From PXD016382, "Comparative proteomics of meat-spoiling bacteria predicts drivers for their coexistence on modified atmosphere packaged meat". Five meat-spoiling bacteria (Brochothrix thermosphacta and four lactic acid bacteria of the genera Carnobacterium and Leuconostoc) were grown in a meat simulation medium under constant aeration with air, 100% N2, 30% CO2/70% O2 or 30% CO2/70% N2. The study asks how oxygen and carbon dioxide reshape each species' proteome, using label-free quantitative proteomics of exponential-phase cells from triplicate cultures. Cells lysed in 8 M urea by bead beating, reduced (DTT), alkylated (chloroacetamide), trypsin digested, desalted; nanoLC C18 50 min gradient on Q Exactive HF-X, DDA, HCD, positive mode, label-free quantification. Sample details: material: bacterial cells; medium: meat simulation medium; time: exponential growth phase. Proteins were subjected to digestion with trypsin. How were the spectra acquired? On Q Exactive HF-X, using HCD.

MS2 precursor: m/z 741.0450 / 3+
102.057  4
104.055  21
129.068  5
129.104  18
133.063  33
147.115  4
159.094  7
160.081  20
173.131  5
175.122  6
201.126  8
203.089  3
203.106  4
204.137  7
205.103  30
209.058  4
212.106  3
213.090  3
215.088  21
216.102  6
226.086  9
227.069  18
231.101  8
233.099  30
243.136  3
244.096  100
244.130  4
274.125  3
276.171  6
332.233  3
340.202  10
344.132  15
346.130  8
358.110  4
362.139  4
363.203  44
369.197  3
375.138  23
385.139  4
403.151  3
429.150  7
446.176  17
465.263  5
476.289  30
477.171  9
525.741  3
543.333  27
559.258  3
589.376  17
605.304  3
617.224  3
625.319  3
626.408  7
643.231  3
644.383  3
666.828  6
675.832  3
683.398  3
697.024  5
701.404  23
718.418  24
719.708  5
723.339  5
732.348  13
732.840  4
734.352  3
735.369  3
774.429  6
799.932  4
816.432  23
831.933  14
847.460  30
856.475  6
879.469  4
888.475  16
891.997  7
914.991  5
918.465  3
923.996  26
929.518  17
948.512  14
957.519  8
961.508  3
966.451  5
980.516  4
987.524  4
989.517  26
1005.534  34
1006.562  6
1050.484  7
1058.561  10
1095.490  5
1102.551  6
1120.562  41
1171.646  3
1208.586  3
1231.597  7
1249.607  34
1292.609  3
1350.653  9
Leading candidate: DQMAIDKTM[Oxidation]IELDGTPNKGK (confident, 99%)
Formula: C92H157N25O34S2
Calculated mass: 2220.0766 Da
Cleavages seen: 14 of 19
Observed mass: 2220.113 Da
Stretches of unproven order: D1-Q2, D6-M9, P16-N17
Annotation:
| m/z | ion |
|---|---|
| 102.057 | immonium E |
| 104.055 | immonium M |
| 129.104 | y1-18 |
| 147.115 | y1 |
| 204.137 | y2 |
| 216.102 | a2 |
| 226.086 | b2-18 |
| 227.069 | b2-17 |
| 244.096 | b2 |
| 332.233 | y3 |
| 340.202 | PNK internal |
| 358.110 | b3-17 |
| 375.138 | b3 |
| 429.150 | b4-17 |
| 446.176 | b4 |
| 465.263 | y9(2+) |
| 525.741 | b9(2+) |
| 543.333 | y5 |
| 559.258 | b5 |
| 644.383 | y6 |
| 683.398 | y7-18 |
| 701.404 | y7 |
| 719.708 | prec-64(3+) |
| 735.369 | prec-17(3+) |
| 799.932 | y15-64(2+) |
| 816.432 | y8 |
| 831.933 | y15(2+) |
| 856.475 | y16-64(2+) |
| 879.469 | y16-18(2+) |
| 888.475 | y16(2+) |
| 891.997 | y17-64(2+) |
| 914.991 | y17-18(2+) |
| 923.996 | y17(2+) |
| 929.518 | y9 |
| 957.519 | y18-64(2+) |
| 980.516 | y18-18(2+) |
| 989.517 | y18(2+) |
| 1050.484 | b9 |
| 1058.561 | y10 |
| 1171.646 | y11 |
| 1292.609 | b11 |
Apparently also in the isolation window: MTEDGTEEIISTR (2+), giving y1 175.122, b2 233.099, y2 276.171, y3 363.203, y4 476.289, b4 477.171, y5 589.376, y6 718.418, y7 847.460, y8 948.512, y9 1005.534, y10 1120.562, y11 1249.607, y12 1350.653